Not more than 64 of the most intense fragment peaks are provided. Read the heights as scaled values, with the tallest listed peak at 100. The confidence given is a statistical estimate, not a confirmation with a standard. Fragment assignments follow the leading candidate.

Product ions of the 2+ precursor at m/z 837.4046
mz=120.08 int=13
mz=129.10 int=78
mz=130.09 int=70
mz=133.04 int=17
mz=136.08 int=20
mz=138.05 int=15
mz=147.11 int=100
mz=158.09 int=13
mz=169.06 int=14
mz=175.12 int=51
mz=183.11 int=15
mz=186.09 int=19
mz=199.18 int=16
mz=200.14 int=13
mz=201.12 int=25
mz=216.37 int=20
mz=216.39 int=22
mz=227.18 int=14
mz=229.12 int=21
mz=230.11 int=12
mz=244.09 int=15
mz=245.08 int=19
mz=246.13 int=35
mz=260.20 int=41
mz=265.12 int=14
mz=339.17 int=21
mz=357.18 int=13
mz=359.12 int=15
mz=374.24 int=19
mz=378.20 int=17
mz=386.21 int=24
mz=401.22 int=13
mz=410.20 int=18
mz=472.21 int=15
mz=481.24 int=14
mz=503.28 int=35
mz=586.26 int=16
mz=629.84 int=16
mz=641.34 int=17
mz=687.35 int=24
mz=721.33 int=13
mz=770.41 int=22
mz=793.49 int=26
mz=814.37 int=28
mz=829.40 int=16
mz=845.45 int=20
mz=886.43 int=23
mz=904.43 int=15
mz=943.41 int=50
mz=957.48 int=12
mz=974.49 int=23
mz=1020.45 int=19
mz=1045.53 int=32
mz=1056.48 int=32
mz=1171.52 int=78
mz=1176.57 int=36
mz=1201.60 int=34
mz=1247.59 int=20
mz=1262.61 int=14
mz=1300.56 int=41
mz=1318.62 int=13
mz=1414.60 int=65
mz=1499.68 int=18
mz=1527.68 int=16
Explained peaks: 129.10 (y(1)-H2O), 130.09 (y(1)-NH3), 147.11 (y(1)), 158.09 (a(2)), 169.06 (b(2)-NH3), 186.09 (b(2)), 201.12 (LD-CO internal), 229.12 (LD internal), 244.09 (EN internal), 245.08 (DE internal), 260.20 (y(2)), 339.17 (ENI-H2O internal), 357.18 (ENI internal), 359.12 (DEN internal), 374.24 (y(3)), 472.21 (b(8)++), 503.28 (y(4)), 586.26 (b(10)++), 629.84 (y(10)++), 687.35 (y(11)++), 814.37 (b(7)), 943.41 (b(8)), 1056.48 (b(9)), 1171.52 (b(10)), 1300.56 (b(11)), 1414.60 (b(12)), 1527.68 (b(13))
Best candidate: ANDDRLEELDENIK
How sure: 99%
Formula: C68H112N20O29; Precursor error: +2.5 ppm; Intensity explained: 55%; Bond coverage: 10 of 13; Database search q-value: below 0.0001; Protein: 26S proteasome non-ATPase regulatory subunit 6 (EmuJ_000960400, A0A068YI69); Residues: 78-91; Protein's organism: Echinococcus multilocularis; Measured neutral mass: 1672.795 Da

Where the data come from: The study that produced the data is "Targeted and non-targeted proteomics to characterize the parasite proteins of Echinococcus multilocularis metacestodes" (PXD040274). Sample source (organism): Echinococcus multilocularis. Recorded for this sample: material: metacestode vesicle tissue; method: nanoLC C18, Q Exactive, data-dependent label-free. Cleavage enzyme: trypsin. Fragmentation by HCD.